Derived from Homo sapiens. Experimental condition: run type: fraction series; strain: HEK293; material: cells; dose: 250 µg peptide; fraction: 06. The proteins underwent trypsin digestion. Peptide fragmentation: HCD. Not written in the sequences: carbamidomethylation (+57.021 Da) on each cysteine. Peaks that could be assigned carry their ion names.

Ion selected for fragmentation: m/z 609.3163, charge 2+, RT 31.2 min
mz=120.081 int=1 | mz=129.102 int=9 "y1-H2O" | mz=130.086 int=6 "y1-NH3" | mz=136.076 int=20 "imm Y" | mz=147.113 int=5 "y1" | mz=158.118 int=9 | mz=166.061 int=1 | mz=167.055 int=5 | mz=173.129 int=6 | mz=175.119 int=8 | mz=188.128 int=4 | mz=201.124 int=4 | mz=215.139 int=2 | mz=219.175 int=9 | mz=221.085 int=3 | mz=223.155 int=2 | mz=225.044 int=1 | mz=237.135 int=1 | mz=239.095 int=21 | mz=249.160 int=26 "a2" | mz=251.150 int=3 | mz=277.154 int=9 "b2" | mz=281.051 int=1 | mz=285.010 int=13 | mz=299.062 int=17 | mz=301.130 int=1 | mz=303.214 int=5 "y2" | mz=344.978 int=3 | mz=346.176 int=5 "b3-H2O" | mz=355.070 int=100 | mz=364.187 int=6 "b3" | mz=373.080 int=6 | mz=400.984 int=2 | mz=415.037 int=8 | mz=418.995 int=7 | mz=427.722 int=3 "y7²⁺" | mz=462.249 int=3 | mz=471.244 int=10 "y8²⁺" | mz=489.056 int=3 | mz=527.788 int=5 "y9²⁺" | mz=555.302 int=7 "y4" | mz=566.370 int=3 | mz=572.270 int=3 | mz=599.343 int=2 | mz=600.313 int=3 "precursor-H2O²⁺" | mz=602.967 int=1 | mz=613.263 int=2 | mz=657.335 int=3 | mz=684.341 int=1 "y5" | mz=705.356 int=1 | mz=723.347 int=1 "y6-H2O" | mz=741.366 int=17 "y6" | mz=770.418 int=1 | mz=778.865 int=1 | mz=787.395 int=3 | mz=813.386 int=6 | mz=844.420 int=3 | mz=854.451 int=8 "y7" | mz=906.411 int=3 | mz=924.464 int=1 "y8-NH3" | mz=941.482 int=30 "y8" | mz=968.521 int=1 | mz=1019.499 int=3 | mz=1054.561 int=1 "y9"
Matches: {"YLSLGEHDRK": "very strong"}
Modified residues: none | Molecular formula: C53H84N16O17 | Calculated monoisotopic mass: 1216.6200 Da | Mass error: -1.6 ppm | Share of listed intensity explained: 38% | Source protein: MAP kinase-activating death domain protein (MADD, Q8WXG6) | Taxon: Homo sapiens